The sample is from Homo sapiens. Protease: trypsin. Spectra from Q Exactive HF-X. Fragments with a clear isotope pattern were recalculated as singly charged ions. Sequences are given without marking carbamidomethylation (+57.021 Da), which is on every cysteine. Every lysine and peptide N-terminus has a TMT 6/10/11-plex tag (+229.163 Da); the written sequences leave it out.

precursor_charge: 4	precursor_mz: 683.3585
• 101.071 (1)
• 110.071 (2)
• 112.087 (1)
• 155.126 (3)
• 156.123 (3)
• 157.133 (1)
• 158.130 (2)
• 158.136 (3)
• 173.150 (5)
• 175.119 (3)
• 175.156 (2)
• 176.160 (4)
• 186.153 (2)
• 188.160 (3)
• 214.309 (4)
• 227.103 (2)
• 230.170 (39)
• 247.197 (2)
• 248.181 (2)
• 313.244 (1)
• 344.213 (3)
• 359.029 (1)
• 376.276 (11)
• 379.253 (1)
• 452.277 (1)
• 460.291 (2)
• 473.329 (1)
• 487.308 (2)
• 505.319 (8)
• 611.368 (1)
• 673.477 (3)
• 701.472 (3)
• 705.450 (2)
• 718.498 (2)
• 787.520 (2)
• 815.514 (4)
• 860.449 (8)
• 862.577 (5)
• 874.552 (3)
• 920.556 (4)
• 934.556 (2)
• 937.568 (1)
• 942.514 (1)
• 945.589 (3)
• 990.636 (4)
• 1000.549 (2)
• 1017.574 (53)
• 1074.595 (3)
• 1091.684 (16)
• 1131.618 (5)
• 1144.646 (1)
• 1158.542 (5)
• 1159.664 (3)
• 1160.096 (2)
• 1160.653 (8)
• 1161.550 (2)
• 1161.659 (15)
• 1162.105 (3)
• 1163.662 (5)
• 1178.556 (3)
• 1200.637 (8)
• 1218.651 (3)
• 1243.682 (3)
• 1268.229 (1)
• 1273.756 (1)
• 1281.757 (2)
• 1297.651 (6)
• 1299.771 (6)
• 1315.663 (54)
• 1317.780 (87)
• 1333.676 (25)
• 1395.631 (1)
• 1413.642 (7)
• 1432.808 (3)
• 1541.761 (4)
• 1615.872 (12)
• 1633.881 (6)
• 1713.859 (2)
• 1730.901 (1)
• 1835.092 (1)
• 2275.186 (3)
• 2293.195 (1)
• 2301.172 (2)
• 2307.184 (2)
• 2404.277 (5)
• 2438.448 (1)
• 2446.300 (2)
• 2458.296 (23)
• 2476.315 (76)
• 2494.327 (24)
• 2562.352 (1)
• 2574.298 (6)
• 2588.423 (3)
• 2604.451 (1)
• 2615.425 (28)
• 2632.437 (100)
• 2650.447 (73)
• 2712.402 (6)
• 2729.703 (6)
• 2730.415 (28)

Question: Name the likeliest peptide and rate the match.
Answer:
  NKNSDGGS[Phospho]DPETQKEK (prob. 0.99)

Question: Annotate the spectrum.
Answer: 101.07 = imm(Q), 230.17 = tag ion, 344.21 = b1, 376.28 = y1, 487.31 = y2-H2O, 505.32 = y2, 673.48 = a2, 701.47 = b2, 787.52 = a3, 815.51 = b3, 862.58 = y3, 942.51 = int. PETQKE, 990.64 = y4, 1000.55 = b5-NH3, 1017.57 = b5, 1074.60 = b6, 1091.68 = y5, 1131.62 = b7, 1200.64 = b8-H3PO4, 1299.77 = y7-H2O, 1315.66 = b9-H3PO4, 1317.78 = y7, 1395.63 = b9-H2O, 1413.64 = b9, 1432.81 = y8, 1541.76 = b11-H3PO4, 1615.87 = y11-H3PO4, 1713.86 = y11, 1730.90 = y12-H3PO4, 2730.42 = precursor

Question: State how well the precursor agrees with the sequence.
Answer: Theory gives m/z 683.3584; the error is then +0.2 ppm.

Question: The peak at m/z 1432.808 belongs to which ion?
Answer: mz=1432.808; ion=y8; description=the last 8 residues (DPETQKEK), charge 1+